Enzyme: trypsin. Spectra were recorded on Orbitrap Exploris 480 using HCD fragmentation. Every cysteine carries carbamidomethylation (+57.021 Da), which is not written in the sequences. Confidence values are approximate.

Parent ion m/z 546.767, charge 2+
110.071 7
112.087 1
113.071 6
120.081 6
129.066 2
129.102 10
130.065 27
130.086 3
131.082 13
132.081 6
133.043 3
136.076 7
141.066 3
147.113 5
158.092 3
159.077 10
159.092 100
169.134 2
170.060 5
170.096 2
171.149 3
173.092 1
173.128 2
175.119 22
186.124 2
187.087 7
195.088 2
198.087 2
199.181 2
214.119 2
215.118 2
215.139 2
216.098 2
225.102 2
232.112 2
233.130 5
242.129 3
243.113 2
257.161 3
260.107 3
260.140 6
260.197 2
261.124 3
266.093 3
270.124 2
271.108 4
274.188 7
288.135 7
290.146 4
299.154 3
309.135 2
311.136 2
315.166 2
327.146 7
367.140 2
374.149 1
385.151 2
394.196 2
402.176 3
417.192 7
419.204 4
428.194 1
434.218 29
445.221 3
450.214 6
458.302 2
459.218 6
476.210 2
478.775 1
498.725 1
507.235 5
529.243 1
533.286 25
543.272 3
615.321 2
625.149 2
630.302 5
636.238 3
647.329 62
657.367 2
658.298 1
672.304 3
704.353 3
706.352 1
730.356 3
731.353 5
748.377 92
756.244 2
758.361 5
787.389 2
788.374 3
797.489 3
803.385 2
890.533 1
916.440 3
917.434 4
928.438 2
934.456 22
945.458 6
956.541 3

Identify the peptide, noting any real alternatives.
GTWTNVCVR
Certainty: near certain, 99%

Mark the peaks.
Imm-R-NH3: 112.087
a2: 131.082
Imm-C(cam): 133.043
b2-H2O: 141.066
y1-NH3: 158.092
b2: 159.077
Imm-W: 159.092
y1: 175.119
internal-NV-CO: 186.124
internal-TN-H2O: 198.087
internal-NV: 214.119
internal-TN: 216.098
internal-VC-CO: 232.112
y2-NH3: 257.161
internal-VC: 260.107
internal-TW-CO: 260.140
internal-TW-H2O: 270.124
y2: 274.188
internal-TW: 288.135
internal-TNV: 315.166
b3-H2O: 327.146
internal-NVC: 374.149
internal-WTN: 402.176
y3-NH3: 417.192
b4-H2O: 428.194
y3: 434.218
y7-NH3^2+: 459.218
y4: 533.286
y5-NH3: 630.302
y5: 647.329
y6-NH3: 731.353
y6: 748.377
y7-H2O: 916.440
y7-NH3: 917.434
y7: 934.456

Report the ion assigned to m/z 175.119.
m/z 175.119 is labelled y1, which refers to the last residue (R), charge 1+.

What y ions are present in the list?
y1, y2, y3, y4, y5, y6 and y7.

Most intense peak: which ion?
m/z 159.092 is due to Imm-W, that is, the immonium ion of tryptophan.

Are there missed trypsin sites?
Zero.